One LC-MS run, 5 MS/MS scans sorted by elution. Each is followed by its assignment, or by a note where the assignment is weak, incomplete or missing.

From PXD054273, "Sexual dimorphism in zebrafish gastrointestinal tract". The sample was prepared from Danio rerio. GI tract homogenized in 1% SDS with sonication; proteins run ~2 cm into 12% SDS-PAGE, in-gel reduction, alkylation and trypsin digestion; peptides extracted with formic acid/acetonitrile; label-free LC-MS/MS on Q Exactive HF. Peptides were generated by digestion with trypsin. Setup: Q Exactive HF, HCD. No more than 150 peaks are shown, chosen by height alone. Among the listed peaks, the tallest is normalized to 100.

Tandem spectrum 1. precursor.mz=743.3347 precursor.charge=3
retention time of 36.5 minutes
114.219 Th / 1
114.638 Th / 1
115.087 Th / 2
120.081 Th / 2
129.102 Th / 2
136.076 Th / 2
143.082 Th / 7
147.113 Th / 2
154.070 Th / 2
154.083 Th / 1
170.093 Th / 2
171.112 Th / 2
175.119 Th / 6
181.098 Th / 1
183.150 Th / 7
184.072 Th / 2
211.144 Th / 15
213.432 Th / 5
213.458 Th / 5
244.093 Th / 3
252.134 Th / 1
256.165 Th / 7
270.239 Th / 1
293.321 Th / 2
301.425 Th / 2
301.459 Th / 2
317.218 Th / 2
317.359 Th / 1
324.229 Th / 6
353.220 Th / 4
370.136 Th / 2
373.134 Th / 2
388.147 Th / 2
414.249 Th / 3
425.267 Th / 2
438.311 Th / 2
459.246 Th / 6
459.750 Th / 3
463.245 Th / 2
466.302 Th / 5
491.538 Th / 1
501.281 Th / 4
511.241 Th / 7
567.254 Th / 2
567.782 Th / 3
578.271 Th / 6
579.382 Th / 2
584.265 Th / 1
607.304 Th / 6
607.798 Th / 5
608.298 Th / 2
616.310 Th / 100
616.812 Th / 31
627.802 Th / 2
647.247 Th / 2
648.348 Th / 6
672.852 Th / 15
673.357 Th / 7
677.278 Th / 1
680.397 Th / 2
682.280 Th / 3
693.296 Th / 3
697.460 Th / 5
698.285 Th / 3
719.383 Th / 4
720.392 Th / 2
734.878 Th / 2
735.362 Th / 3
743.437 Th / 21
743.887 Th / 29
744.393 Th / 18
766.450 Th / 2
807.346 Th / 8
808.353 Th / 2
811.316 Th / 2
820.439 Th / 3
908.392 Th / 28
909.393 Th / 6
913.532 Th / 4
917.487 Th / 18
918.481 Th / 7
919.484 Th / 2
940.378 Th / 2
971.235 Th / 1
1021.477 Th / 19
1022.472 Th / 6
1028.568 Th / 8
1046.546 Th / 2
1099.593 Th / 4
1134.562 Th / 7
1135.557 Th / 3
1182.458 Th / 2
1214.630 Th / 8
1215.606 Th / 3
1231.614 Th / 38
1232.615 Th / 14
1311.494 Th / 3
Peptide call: N[Deamidated]HNSIDEQDQEPTAFSPAAR
ID confidence: 0.55
Competing matches: NHN[Deamidated]SIDEQDQEPTAFSPAAR (confidence 0.30)
Peak annotations (top candidate): imm F (120.08), y1 (175.12), b3++ (184.07), y4 (414.25), y9++ (459.25), y9++ isotope (459.75), y5 (501.28), b5 (567.25), b11-H2O++ (647.25), y6 (648.35), b6 (682.28), y7 (719.38), y7 isotope (720.39), b7 (811.32), y8 (820.44), y9 (917.49), b10 (1182.46), b11 (1311.49)

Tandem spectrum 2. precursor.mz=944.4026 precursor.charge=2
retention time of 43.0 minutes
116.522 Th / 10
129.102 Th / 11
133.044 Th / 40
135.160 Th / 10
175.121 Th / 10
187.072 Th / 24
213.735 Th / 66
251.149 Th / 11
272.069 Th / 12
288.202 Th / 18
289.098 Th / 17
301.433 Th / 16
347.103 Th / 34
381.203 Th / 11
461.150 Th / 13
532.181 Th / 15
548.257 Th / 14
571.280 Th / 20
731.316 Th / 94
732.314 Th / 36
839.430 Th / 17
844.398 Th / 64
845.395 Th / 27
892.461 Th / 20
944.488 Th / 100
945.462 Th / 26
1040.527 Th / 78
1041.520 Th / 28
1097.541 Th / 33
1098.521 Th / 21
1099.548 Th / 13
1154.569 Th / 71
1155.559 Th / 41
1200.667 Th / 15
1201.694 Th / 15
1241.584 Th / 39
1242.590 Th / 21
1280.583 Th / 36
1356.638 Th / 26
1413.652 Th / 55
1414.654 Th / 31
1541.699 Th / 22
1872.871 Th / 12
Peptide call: DAC[Carbamidomethyl]QGDSGGPVIC[Carbamidomethyl]N[Ammonia-loss]GELR
ID confidence: 0.70
Competing matches: -
Peak annotations: imm C(cam) (133.04), y1 (175.12), b2 (187.07), y2 (288.20), int. C[Carbamidomethyl]Q (289.10), b3 (347.10), int. C[Carbamidomethyl]QGD (461.15), b5 (532.18), y5 (571.28), y6 (731.32), y6 isotope (732.31), y7 (844.40), y7 isotope (845.40), y9 (1040.53), y10 (1097.54), y11 (1154.57), y12 (1241.58), y12 isotope (1242.59), y13 (1356.64), y14 (1413.65), y14 isotope (1414.65), y15 (1541.70)

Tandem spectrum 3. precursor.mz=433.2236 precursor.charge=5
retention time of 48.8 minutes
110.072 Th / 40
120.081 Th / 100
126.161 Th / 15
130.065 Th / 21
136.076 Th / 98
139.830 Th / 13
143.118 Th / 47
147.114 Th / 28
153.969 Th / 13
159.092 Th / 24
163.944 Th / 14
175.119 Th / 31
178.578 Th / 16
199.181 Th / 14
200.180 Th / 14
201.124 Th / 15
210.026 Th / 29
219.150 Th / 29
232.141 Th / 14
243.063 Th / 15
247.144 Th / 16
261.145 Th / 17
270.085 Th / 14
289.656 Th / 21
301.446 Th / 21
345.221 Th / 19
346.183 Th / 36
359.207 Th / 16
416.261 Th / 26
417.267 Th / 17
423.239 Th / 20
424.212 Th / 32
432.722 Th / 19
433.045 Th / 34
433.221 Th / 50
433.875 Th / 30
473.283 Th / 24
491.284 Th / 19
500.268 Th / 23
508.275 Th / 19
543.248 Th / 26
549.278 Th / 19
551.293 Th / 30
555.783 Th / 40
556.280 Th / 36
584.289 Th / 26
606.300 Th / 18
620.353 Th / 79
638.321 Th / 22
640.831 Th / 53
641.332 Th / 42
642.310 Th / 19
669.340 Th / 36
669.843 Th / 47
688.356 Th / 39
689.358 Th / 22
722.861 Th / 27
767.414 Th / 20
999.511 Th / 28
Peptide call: LPSHNIYGLGEH[Carbamidomethyl]VHQTFR
ID confidence: 0.45
Competing matches: LPSHNIYGLGE[Carbamidomethyl]HVHQTFR (confidence 0.20)
Peak annotations (top candidate): imm H (110.07), imm F (120.08), imm Y (136.08), y1 (175.12), y3 (423.24), b5 (549.28), y4 (551.29), y8++ (555.78), y8++ isotope (556.28), y9++ (584.29), y10++ (640.83), y10++ isotope (641.33), y11++ (669.34), y11++ isotope (669.84), y5 (688.36), y5 isotope (689.36)

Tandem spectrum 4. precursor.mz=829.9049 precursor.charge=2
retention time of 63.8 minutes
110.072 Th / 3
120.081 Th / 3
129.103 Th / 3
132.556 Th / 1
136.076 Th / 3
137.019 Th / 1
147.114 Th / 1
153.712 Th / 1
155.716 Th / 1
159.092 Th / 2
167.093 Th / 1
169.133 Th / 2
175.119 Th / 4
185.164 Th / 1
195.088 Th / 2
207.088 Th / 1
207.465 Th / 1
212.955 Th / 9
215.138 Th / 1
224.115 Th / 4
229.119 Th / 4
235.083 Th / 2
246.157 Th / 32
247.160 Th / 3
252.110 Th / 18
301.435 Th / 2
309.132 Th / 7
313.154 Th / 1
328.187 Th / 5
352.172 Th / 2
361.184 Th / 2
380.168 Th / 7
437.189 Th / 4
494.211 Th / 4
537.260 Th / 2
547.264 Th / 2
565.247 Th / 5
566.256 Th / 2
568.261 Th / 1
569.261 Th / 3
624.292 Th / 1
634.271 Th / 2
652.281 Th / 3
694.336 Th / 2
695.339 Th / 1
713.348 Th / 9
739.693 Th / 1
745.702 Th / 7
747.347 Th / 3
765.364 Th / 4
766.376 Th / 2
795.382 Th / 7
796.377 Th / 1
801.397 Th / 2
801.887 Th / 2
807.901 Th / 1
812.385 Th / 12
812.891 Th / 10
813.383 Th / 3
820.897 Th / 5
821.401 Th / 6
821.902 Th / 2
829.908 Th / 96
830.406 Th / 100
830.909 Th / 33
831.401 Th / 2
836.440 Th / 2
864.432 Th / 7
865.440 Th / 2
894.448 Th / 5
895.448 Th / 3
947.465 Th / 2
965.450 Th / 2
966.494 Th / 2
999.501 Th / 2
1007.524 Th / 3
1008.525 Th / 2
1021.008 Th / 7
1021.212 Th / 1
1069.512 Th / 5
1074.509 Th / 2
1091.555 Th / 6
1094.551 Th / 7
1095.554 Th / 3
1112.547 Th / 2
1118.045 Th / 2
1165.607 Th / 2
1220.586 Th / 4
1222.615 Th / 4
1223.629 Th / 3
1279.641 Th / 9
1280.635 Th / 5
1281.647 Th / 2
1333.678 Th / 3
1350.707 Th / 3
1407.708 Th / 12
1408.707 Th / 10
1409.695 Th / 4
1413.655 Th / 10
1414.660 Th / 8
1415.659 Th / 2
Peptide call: GH[Carbamidomethyl]GAGGASIVTFWDAR
ID confidence: 0.70
Competing matches: -
Peak annotations: imm H (110.07), imm F (120.08), imm W (159.09), y1 (175.12), a2 (224.12), y2 (246.16), y2 isotope (247.16), b2 (252.11), b3 (309.13), a4 (352.17), y3 (361.18), b4 (380.17), b5 (437.19), b6 (494.21), y4 (547.26), b7 (565.25), b8-H2O (634.27), b8 (652.28), y5 (694.34), y5 isotope (695.34), b9-H2O (747.35), b9 (765.36), y6 (795.38), y15++ (801.40), prec-H2O++ (820.90), prec-NH3++ (821.40), prec-NH3++ isotope (821.90), prec++ (829.91), prec++ isotope (830.41), prec++ 2nd isotope (830.91), a10 (836.44), b10 (864.43), b10 isotope (865.44), y7 (894.45), y7 isotope (895.45), b11-H2O (947.47), y8 (1007.52), y8 isotope (1008.53), y9 (1094.55), y9 isotope (1095.55), b12 (1112.55), y10 (1165.61), y11 (1222.62), y11 isotope (1223.63), y12 (1279.64), y12 isotope (1280.64), y12 2nd isotope (1281.65), y14 (1407.71), y14 isotope (1408.71), b14 (1413.66), b14 isotope (1414.66), b14 2nd isotope (1415.66)

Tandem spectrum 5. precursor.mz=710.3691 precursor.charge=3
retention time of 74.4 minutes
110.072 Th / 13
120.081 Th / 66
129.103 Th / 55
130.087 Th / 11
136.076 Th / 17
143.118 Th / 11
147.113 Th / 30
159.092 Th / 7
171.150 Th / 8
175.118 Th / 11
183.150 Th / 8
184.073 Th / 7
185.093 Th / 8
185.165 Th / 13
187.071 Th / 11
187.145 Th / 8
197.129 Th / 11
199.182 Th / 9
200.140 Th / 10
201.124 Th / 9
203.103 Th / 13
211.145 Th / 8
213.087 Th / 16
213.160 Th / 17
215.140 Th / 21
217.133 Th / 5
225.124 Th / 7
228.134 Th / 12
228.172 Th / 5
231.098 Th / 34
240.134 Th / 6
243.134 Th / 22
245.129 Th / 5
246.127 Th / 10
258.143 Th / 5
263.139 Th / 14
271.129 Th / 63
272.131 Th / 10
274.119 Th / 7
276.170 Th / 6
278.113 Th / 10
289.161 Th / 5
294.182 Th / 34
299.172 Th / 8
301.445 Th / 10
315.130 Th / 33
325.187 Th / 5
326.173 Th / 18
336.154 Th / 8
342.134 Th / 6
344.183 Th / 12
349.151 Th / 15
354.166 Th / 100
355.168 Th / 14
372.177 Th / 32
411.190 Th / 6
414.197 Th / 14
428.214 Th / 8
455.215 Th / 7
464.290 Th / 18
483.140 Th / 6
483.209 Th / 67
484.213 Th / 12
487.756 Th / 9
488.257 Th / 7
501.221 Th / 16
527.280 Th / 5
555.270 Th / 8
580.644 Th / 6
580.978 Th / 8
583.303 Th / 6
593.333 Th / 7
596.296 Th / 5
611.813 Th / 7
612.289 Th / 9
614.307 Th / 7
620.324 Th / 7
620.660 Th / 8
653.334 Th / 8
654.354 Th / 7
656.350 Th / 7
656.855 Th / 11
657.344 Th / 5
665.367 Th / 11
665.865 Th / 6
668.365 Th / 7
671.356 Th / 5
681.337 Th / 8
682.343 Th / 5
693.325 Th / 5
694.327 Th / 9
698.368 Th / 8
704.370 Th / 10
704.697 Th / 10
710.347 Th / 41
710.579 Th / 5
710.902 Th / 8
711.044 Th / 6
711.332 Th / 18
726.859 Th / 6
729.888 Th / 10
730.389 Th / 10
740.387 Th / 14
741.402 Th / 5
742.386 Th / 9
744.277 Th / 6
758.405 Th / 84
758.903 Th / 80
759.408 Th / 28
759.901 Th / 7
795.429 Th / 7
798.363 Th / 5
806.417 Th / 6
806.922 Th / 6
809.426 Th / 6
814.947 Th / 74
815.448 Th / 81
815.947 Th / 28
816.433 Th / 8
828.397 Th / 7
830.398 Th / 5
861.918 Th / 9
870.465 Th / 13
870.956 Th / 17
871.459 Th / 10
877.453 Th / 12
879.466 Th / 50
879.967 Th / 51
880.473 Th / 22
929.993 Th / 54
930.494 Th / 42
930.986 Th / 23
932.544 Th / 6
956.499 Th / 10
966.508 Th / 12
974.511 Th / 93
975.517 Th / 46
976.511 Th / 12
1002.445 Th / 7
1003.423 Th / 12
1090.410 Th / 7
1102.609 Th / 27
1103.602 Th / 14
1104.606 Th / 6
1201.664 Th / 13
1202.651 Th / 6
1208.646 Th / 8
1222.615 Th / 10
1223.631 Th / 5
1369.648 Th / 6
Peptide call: [Formyl]-ELTELGEQVKPHFEGIFK
ID confidence: 0.90
Competing matches: -
Modifications: formylation on the N-terminus; Explained intensity: 71%; Backbone bonds with an ion: 16 of 17; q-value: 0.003
Peak annotations: imm H (110.07), imm F (120.08), y1-H2O (129.10), y1-NH3 (130.09), y1 (147.11), int. GE (187.07), int. LT-CO (187.15), int. LT-H2O (197.13), int. QV-CO (200.14), int. TE-CO (203.10), int. TE-H2O (213.09), int. LT (215.14), int. QV (228.13), int. VK (228.17), int. TE (231.10), a2 (243.13), b2 (271.13), b2 isotope (272.13), y2-H2O (276.17), y2 (294.18), int. GEQ (315.13), a3 (344.18), b3-H2O (354.17), b3-H2O isotope (355.17), b3 (372.18), int. GEQV (414.20), int. LGEQ (428.21), y4 (464.29), b4-H2O (483.21), b4-H2O isotope (484.21), y8++ (487.76), y8++ isotope (488.26), b4 (501.22), y5 (593.33), b5-H2O (596.30), b5 (614.31), y11-NH3++ (656.86), y11++ (665.37), y11++ isotope (665.87), int. PHFEGI (681.34), int. PHFEGI isotope (682.34), prec-H2O+++ (704.37), y12++ (729.89), y12++ isotope (730.39), y6 (740.39), y13++ (758.41), y13++ isotope (758.90), y13++ 2nd isotope (759.41), y14++ (814.95), y14++ isotope (815.45), y14++ 2nd isotope (815.95), b15++ (861.92), y15-H2O++ (870.47), y15-NH3++ (870.96), y15-NH3++ isotope (871.46), y7 (877.45), y15++ (879.47), y15++ isotope (879.97), y15++ 2nd isotope (880.47), y16++ (929.99), y16++ isotope (930.49), y8-H2O (956.50), y8 (974.51), y8 isotope (975.52), y9 (1102.61), y10 (1201.66)